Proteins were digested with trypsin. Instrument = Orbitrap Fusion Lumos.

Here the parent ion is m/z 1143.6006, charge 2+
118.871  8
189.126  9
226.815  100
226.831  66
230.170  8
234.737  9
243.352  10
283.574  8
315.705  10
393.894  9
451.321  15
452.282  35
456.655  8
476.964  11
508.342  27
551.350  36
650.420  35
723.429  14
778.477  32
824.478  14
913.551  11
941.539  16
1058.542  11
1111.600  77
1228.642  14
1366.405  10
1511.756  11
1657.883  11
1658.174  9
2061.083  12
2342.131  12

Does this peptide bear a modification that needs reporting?
Yes, as follows: a TMTpro tag on the N-terminus, oxidation on M10 and a TMTpro tag on K15.

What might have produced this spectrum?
{"[+304.2071]-FVVQYATDSM[+15.9949]TSQGK[+304.2071]": 0.99}

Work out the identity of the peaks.
y1 at 451.321, b1 at 452.282, y2 at 508.342, b2 at 551.350, b3 at 650.420, y4 at 723.429, b4 at 778.477, y5 at 824.478, a5 at 913.551, b5 at 941.539, y7 at 1058.542, prec-CH4SO(2+) at 1111.600, b8 at 1228.642

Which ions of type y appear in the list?
y1, y2, y4, y5 and y7.

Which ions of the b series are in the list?
b1, b2, b3, b4, b5 and b8.

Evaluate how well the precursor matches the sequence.
m/z (calc) = 1143.6002; error = +0.3 ppm.